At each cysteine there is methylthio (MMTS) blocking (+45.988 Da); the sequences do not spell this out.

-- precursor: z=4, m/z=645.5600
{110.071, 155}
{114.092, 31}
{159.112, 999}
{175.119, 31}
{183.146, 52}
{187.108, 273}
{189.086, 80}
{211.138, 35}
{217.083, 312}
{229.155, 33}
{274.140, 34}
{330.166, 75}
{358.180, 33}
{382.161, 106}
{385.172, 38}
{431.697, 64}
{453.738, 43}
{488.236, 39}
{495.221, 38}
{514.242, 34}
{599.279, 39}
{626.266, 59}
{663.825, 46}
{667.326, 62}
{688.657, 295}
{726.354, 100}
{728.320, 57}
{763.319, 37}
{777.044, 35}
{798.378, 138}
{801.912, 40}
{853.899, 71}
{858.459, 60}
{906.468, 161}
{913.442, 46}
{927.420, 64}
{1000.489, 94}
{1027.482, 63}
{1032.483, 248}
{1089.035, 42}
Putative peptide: SVSELPIM[Oxidation]HQDWLNGKEFKCR
Conf.: confident
Not ruled out: n/a
Formula: C112H175N31O33S3; Calculated mass: 2578.2131 Da; Share of listed intensity explained: 79%; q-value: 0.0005
Identified fragments: [(159.112, "a2"), (217.083, "internal SE"), (688.657, "y16^3+"), (187.108, "b2"), (1032.483, "y16^2+"), (110.071, "immonium H"), (798.378, "y19^3+"), (726.354, "y17^3+"), (1000.489, "y16-64^2+"), (189.086, "internal SE-28"), (330.166, "internal SEL"), (853.899, "y13^2+"), (927.420, "y14^2+"), (1027.482, "y8"), (728.320, "y5"), (913.442, "y7"), (663.825, "y10^2+"), (1089.035, "y17^2+"), (599.279, "y4"), (385.172, "b4-18"), (274.140, "b3"), (514.242, "y8^2+"), (358.180, "internal PIM[Oxidation]"), (175.119, "y1")]

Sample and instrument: The protease here was trypsin. MS/MS acquired on LTQ Orbitrap Elite.